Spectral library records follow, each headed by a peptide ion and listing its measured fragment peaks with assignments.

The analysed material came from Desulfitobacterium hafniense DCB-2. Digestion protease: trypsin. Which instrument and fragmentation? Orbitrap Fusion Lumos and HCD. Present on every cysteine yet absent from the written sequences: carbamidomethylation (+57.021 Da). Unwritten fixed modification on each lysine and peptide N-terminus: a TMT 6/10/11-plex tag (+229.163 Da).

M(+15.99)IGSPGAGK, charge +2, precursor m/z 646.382
176.161|3
188.161|4
230.172|46 (intact tag)
260.207|3
285.215|10
313.210|16
317.206|4
372.285|22
376.280|8 (y1)
377.210|9 (b1)
388.243|3
398.301|5
426.296|8 (b2-CH4SO)
433.302|11 (y2)
473.333|5
483.318|12 (b3-CH4SO)
500.288|3
501.287|4
504.340|5 (y3)
542.356|12
561.363|8 (y4)
570.351|18 (b4-CH4SO)
586.352|9
614.383|100 (parent-CH4SO++)
638.872|4
656.400|6
658.416|55 (y5)
724.427|4 (b6-CH4SO)
745.448|9 (y6)
767.469|3
795.464|5 (b7-CH4SO)
802.470|21 (y7)
840.531|3
870.498|4
915.556|12 (y8)
998.594|9
1069.633|20
1070.631|26
1072.641|16
1073.639|16
Conf.: 99%

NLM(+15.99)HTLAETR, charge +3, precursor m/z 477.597
110.072|100 (immonium H)
158.094|11 (y1-NH3)
175.121|24 (y1)
178.255|7
187.146|12 (internal-TL-CO)
193.110|8
215.141|6 (internal-TL)
221.105|6 (internal-HT-H2O)
230.172|24 (intact tag)
239.116|5 (internal-HT)
259.143|18 (y2-NH3)
276.169|64 (y2)
316.221|14 (a1)
325.206|19
339.204|13
344.217|52 (b1)
357.205|11
366.725|13
371.203|6 (b4++)
375.730|7
376.280|9
380.723|11
389.728|11
405.218|10 (y7-H2O++)
412.722|8 (b5-H2O++)
423.268|22
429.307|24 (a2)
442.327|7
450.260|21
450.595|28
457.302|82 (b2)
466.302|8
540.340|67 (b3-CH4SO)
589.336|56 (y5)
604.338|33 (b3)
646.357|8
690.384|50 (y6)
700.368|7
809.432|7 (y7-H2O)
827.444|10 (y7)
Conf.: 99%